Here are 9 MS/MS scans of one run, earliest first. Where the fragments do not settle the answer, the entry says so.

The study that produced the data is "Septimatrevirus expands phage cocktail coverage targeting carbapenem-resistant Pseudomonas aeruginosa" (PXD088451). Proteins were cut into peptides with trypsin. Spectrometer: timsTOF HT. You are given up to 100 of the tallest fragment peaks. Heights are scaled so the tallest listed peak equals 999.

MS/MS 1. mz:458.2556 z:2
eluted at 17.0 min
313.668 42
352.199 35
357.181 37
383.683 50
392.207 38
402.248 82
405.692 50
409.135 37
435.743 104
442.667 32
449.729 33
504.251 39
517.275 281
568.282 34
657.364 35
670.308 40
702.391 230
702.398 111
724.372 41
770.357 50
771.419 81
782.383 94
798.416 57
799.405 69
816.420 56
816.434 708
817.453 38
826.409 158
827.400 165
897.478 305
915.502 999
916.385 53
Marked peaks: nothing assigned
Interpretation: unknown
Neutral mass: 914.497 Da

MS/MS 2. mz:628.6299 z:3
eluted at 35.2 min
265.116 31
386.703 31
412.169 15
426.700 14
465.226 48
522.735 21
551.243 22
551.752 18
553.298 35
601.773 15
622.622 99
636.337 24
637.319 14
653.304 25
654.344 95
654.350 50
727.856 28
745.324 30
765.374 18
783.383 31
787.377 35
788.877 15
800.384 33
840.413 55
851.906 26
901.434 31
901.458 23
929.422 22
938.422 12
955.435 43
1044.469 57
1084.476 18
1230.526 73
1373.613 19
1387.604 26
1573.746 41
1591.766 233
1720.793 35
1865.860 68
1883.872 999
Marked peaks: y5 = 553.298, y6 +T = 654.344, y7 +E = 783.383, y8 +G = 840.413, y9 +D = 955.435, y10 +E = 1084.476, y13²⁺ +KEI = 727.856, y14 +H = 1591.766, y15 +E = 1720.793, b6 = 800.384, b7 +E = 929.422, b7²⁺ = 465.226, b8 +D = 1044.469, b8²⁺ = 522.735, b9²⁺ +G = 551.243, b10 +E = 1230.526, b13²⁺ +TGT = 745.324, y6-H2O = 636.337, y6-NH3 = 637.319, y7-H2O = 765.374, y9-NH3 = 938.422, y14-H2O = 1573.746, y14-H2O²⁺ = 787.377, y15-H2O²⁺ = 851.906, b3-H2O = 412.169, a2 = 265.116, a7 = 901.434, prec-H2O³⁺ = 622.622, prec = 1883.872
Interpretation: YEHKEIEDGETGTTFK
Confidence: 99%
Modifications: none
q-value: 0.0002
Neutral mass: 1882.868 Da
Residues the ladder does not order: K4-I6, G12-T13, T14-K16

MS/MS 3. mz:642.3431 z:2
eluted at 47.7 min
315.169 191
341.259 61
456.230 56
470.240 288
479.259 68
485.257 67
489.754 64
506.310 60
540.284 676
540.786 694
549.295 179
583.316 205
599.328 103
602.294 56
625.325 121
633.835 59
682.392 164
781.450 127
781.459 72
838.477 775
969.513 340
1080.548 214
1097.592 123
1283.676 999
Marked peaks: y4 = 470.240, y5 +L = 583.316, y6 +V = 682.392, y7 +V = 781.459, y8 +G = 838.477, y9 +M = 969.513, y9²⁺ = 485.257, y10 +Q = 1097.592, y10²⁺ = 549.295, b3 +SVQ = 315.169, b6 +MGV = 602.294, b10 = 1080.548, b10²⁺ = 540.786, y10-H2O²⁺ = 540.284, prec-NH3²⁺ = 633.835, prec = 1283.676, int. VLHE = 479.259
Interpretation: SVQMGVVLHEGK
Confidence: 99%
Modifications: none
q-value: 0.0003
Neutral mass: 1282.672 Da
Residues the ladder does not order: S1-V2, H9-E10, G11-K12

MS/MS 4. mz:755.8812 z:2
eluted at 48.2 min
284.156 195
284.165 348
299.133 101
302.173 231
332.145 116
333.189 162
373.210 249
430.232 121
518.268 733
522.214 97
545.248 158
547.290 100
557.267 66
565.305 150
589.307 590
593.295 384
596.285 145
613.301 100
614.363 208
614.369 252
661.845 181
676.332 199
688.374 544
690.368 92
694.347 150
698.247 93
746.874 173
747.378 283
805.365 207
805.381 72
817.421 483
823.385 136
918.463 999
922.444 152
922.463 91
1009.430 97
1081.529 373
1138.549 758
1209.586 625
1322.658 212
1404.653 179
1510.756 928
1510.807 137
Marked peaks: y3 +SAR = 333.189, y5 +GQ = 518.268, y6 +A = 589.307, y7 +V = 688.374, y8 +E = 817.421, y9 +T = 918.463, y10 +Y = 1081.529, y11 +G = 1138.549, y12 +A = 1209.586, y13 +L = 1322.658, y13²⁺ = 661.845, b3 +STL = 302.173, b4 +A = 373.210, b5 +G = 430.232, b6 +Y = 593.295, b7 +T = 694.347, b8 +E = 823.385, b9 +V = 922.444, y12-H2O²⁺ = 596.285, b3-H2O = 284.165, b7-H2O = 676.332, b8-H2O = 805.365, prec-H2O²⁺ = 746.874, prec-NH3²⁺ = 747.378, prec = 1510.756
Interpretation: STLAGYTEVAGQSAR
Confidence: 99%
Modifications: none
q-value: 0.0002
Neutral mass: 1509.748 Da
Residues the ladder does not order: S1-T2, G11-Q12, S13-R15

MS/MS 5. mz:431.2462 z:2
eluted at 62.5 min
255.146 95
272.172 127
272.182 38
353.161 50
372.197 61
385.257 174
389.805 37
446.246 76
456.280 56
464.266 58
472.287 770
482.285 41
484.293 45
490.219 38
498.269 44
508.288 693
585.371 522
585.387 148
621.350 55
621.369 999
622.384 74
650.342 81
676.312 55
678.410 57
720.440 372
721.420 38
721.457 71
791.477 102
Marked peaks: y2 +PR = 272.172, y3 +L = 385.257, y4 +S = 472.287, y5 +L = 585.371, y2-NH3 = 255.146, b3-H2O = 372.197
Interpretation: EFLSLPR
Confidence: 90%
Modifications: none
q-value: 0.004
Neutral mass: 860.478 Da
Residues the ladder does not order: E1-F2, P6-R7

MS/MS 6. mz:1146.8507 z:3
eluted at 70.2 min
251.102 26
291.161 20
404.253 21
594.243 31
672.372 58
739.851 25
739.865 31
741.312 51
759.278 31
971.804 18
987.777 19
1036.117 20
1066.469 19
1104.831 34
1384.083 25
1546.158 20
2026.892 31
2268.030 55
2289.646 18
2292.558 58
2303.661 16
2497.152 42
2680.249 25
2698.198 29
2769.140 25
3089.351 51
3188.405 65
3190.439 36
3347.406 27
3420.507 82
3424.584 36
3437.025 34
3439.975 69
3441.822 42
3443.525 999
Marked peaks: nothing assigned
Interpretation: not identified
Neutral mass: 3437.530 Da

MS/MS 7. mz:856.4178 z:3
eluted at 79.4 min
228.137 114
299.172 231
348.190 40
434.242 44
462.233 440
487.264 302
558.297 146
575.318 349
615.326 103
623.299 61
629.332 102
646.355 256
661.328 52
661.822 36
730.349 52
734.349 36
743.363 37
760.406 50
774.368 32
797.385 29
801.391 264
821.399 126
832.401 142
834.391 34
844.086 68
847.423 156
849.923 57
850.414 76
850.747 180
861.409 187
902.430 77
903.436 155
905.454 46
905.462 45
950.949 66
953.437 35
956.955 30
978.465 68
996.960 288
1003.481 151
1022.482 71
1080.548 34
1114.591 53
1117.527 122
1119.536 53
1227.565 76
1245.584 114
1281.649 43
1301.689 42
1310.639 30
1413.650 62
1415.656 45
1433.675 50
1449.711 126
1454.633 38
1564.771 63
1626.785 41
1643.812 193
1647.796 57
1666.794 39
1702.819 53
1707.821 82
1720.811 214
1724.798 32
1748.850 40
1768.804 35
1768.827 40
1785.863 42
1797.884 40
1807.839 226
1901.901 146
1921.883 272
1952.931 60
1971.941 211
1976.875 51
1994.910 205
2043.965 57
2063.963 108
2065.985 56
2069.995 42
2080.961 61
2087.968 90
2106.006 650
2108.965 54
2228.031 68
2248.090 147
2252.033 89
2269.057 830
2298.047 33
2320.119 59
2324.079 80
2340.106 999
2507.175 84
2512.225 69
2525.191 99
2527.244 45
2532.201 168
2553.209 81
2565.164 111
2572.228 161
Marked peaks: nothing assigned
Interpretation: unassigned
Neutral mass: 2566.232 Da

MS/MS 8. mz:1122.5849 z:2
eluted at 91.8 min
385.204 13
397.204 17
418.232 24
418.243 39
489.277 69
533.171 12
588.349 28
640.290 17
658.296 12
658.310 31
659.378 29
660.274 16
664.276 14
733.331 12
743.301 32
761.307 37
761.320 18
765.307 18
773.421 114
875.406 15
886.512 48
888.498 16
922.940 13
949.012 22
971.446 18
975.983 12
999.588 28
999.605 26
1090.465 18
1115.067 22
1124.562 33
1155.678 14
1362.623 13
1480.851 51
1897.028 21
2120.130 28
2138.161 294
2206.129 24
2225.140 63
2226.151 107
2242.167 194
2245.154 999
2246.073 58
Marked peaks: y4 = 418.243, y5 +A = 489.277, y6 +V = 588.349, y7 +A = 659.378, y9 +TQ = 888.498
Interpretation: AFGLFDGAPGSPAAPTQAVAATAR
Confidence: 60%
Alternatives: other (prob. 40%)
Neutral mass: 2243.155 Da

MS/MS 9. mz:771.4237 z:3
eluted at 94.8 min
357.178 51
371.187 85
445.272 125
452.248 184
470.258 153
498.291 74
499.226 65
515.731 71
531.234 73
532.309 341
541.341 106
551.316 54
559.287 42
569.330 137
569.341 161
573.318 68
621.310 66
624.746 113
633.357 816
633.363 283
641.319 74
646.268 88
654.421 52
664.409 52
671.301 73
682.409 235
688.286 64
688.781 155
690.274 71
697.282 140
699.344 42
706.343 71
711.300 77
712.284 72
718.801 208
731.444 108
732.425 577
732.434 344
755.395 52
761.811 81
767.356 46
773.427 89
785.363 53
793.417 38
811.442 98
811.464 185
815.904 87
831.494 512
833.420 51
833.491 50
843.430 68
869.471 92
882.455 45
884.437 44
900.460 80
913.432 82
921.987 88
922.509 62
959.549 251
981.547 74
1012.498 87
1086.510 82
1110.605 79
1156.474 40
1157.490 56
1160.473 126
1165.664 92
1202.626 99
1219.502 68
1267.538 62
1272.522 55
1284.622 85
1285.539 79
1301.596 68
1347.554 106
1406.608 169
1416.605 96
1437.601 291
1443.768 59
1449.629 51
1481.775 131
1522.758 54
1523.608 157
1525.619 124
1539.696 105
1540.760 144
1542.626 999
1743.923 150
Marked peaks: y4 = 445.272, y5 +S = 532.309, y6 +T = 633.357, y7 +V = 732.425, y8 +V = 831.494, y9 +Q = 959.549, y11²⁺ +GE = 573.318, y12 +G = 1202.626, y16²⁺ = 815.904, y17 +L = 1743.923, y18²⁺ +V = 921.987, b4 = 371.187, b5 +V = 470.258, b6 +V = 569.330, b7 +L = 682.409, b8 +E = 811.464, b10 +GL = 981.547, b11 +E = 1110.605, b15 = 1481.775, b5-H2O = 452.248, b6-H2O = 551.316, b7-H2O = 664.409, a7 = 654.421, int. EQV = 357.178
Interpretation: EGLAVVLEGLEGGEQVVTSGQLK
Confidence: 99%
Modifications: none
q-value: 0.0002
Neutral mass: 2311.249 Da
Residues the ladder does not order: E1-A4, G9-L10, G13-E14, G20-K23